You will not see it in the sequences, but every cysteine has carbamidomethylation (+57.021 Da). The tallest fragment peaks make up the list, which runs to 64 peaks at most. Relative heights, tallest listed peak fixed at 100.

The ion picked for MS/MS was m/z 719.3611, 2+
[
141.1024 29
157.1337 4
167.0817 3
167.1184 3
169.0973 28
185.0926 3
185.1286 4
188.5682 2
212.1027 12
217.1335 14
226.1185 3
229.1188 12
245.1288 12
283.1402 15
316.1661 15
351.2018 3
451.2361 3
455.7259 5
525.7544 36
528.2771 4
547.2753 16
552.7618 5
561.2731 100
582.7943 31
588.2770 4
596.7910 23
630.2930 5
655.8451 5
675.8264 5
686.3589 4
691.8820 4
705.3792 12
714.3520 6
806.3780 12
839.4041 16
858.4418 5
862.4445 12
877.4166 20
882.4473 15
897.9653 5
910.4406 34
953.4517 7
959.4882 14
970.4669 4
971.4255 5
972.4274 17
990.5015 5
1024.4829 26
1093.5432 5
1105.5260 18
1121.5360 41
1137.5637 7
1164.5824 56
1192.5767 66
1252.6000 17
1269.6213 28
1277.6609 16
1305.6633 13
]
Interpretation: APFYTRSSPNALN
Probability correct: 99%
Modifications: none
Chemical formula: C64H96N18O20
Calculated mass: 1436.7048 Da
Backbone bonds with an ion: 8 of 12
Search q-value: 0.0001
Source protein: Endothelin-converting enzyme 1 (Ece1, Q4PZA2)
Protein's organism: Mus musculus
Peak assignments: {"a2": 141.1024, "internal-AL-CO": 157.1337, "internal-SP-H2O": 167.0817, "b2": 169.0973, "internal-SP": 185.0926, "internal-AL": 185.1286, "internal-PN": 212.1027, "internal-PF-CO": 217.1335, "y2-NH3": 229.1188, "internal-PF": 245.1288, "internal-PNA": 283.1402, "b3": 316.1661, "b8 2+": 455.7259, "y5": 528.2771, "b10-NH3 2+": 552.7618, "b10 2+": 561.2731, "b11-NH3 2+": 588.2770, "b11 2+": 596.7910, "b7-NH3": 806.3780, "y8": 858.4418, "a8": 882.4473, "b8": 910.4406, "y9": 959.4882, "a10": 1093.5432, "y10-NH3": 1105.5260, "b10": 1121.5360, "a11": 1164.5824, "b11": 1192.5767, "y11-NH3": 1252.6000, "y11": 1269.6213, "a12": 1277.6609, "b12": 1305.6633}

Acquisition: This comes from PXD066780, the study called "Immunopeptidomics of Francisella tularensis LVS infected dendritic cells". The workflow contained no protease digestion step. Acquired on Q Exactive.